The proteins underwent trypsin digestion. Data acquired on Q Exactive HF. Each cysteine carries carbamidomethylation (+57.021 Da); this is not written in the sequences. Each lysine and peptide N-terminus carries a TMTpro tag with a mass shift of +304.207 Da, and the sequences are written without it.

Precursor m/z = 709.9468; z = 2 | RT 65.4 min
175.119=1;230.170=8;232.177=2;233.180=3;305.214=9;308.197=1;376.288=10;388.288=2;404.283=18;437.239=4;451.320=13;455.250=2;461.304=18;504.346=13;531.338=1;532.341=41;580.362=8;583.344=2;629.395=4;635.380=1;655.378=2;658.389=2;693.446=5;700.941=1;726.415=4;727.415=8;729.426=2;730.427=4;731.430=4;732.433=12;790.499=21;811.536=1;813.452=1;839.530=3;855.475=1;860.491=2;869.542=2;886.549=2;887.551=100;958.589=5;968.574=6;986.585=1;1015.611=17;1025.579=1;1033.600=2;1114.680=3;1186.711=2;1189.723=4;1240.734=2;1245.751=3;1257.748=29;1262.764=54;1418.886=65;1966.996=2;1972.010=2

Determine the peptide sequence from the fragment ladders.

A precursor at m/z 709.9468 with charge 2+ means a neutral mass of 1417.879 Da.

y ladder as read from the C-terminus, with water plus a proton (19.018) as the base:
y1 451.320: +432.302 = K(+304.21)
y2 580.362: +129.042 = E
y3 693.446: +113.084 = L/I
y4 790.499: +97.053 = P
y5 887.551: +97.052 = P
y6 958.589: +71.038 = A
y7 1015.611: +57.022 = G
From the last y ion to the whole peptide (MH+): 403.28 = V with the terminal +304.21

Reading from the N-terminal end, the b series starts at a proton (1.007):
b1 404.283: +403.276 = V with the terminal +304.21
b2 461.304: +57.021 = G
b3 532.341: +71.037 = A
b4 629.395: +97.054 = P
b6 839.530: +210.135 = a gap that may be L/I + P (this step gives no order)
b7 968.574: +129.044 = E
From the last b ion to the whole peptide (MH+, less water): 432.30 = K(+304.21)

The peptide in the match is VGAPPLEK, at 1417.879 Da by calculation. Caveat: nothing in these steps tells L from I.

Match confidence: firm, 99%
Fragment ions: y5 (887.551), parent (1418.886), b3 (532.341), y4 (790.499), b1 (404.283), b2 (461.304), y7 (1015.611), a3 (504.346), y1 (451.320), a1 (376.288), intact tag (305.214), y2 (580.362), b7 (968.574), y3 (693.446), y6 (958.589), int PPLE (437.239), b4 (629.395), b6 (839.530), y5-H2O (869.542), int PPL (308.197), a6 (811.536), parent-H2O^2 (700.941)